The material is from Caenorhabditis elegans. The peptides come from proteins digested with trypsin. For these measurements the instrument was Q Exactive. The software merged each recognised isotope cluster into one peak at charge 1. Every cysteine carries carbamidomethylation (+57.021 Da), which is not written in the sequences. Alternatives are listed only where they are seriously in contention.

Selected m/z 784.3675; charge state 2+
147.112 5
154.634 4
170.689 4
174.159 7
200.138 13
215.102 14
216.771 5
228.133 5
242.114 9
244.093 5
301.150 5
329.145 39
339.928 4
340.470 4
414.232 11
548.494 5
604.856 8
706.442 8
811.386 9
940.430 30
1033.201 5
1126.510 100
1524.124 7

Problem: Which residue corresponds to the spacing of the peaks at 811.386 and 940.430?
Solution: The peaks are 129.044 apart, matching glutamate (E) with residue mass 129.043.

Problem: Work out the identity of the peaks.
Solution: 1126.510 -> y9; 329.145 -> b3; 940.430 -> y8; 215.102 -> b2; 200.138 -> internal NI-CO; 811.386 -> y7; 228.133 -> internal NI; 301.150 -> a3; 147.112 -> y1

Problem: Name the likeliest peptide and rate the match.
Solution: VDNIWEEFSTAEK
Certainty: 99%

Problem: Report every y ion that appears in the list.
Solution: y1, y7, y8 and y9.

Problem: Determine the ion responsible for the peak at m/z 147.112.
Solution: Peak at m/z 147.112, assigned y1: the last residue (K), charge 1+.

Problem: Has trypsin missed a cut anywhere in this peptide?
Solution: Missed cleavages: none.

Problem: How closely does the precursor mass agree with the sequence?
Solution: Calculated m/z 784.3674 implies an error of +0.2 ppm.